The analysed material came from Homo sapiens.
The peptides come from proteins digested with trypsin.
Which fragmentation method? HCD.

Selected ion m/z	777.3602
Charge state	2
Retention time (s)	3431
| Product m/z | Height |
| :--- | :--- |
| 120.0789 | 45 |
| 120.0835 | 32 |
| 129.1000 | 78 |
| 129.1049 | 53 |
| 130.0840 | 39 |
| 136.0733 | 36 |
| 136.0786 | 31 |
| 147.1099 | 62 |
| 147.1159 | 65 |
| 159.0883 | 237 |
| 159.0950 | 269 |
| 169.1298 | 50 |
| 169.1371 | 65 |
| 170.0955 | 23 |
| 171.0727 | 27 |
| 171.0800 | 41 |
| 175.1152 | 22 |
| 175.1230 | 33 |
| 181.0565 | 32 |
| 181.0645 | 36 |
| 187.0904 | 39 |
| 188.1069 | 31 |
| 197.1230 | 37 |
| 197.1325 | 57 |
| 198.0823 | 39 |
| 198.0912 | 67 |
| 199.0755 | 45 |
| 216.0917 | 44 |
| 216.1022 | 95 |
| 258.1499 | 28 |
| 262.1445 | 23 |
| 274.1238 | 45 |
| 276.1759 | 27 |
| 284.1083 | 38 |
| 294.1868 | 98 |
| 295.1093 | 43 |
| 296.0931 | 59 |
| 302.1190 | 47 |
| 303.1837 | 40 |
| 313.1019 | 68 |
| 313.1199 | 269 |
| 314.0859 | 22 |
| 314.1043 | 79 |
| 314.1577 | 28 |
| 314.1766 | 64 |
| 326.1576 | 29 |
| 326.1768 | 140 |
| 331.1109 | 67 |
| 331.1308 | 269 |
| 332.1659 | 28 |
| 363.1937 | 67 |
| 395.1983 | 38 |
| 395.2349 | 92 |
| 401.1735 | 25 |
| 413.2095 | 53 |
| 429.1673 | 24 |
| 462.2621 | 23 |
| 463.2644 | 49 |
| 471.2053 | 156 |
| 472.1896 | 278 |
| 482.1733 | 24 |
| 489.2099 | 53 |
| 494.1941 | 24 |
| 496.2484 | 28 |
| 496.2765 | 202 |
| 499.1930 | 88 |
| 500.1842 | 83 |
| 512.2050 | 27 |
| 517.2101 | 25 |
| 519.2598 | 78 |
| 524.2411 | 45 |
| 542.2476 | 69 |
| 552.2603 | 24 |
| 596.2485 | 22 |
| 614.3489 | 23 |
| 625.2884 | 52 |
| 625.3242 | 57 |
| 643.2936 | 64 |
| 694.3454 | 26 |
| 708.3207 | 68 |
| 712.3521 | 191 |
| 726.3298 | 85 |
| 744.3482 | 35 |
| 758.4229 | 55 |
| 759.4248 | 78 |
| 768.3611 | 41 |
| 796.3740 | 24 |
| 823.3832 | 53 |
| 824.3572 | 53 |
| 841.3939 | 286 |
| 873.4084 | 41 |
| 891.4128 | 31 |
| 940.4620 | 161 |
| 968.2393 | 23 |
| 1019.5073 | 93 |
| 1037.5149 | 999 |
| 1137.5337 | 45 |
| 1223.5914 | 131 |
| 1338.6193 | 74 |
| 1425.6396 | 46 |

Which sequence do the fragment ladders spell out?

The precursor's neutral mass is 1552.706 Da, given m/z 777.3602 and charge 2+.

y series (read from the C-terminus; start 19.018, water plus a proton):
y1 147.1099: +128.0921 = K
y2 294.1868: +147.0769 = F
y3 395.2349: +101.0481 = T
y4 496.2765: +101.0416 = T
y5 625.3242: +129.0477 = E
y6 712.3521: +87.0279 = S
y7 841.3939: +129.0418 = E
y8 940.4620: +99.0681 = V
y9 1037.5149: +97.0529 = P
y10 1223.5914: +186.0765 = W
y11 1338.6193: +115.0279 = D
y12 1425.6396: +87.0203 = S
Gap from the last y ion to MH+: 128.07 = Q

b ions: N-terminus first, starting mass one proton (1.007):
b2 216.1022: +215.0949 = a gap that fits N + T, or Q + S (order open)
b3 331.1308: +115.0286 = D
b4 517.2101: +186.0793 = W

Result: QSDWPVESETTFK, 1552.705 Da (calculated).

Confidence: secure
Labelled peaks: {"120.0789": "immonium F", "130.0840": "y(1)-NH3", "147.1099": "y(1)", "198.0912": "b(2)-H2O", "216.1022": "b(2)", "294.1868": "y(2)", "313.1199": "b(3)-H2O", "314.1043": "b(3)-NH3", "331.1308": "b(3)", "395.2349": "y(3)", "489.2099": "a(4)", "496.2765": "y(4)", "499.1930": "b(4)-H2O", "500.1842": "b(4)-NH3", "517.2101": "b(4)", "519.2598": "y(9)++", "542.2476": "internal PVESE", "596.2485": "b(5)-H2O", "625.3242": "y(5)", "643.2936": "internal PVESET", "694.3454": "y(6)-H2O", "712.3521": "y(6)", "768.3611": "p-H2O++", "823.3832": "y(7)-H2O", "824.3572": "b(7)-H2O", "841.3939": "y(7)", "940.4620": "y(8)", "1019.5073": "y(9)-H2O", "1037.5149": "y(9)", "1223.5914": "y(10)", "1338.6193": "y(11)", "1425.6396": "y(12)"}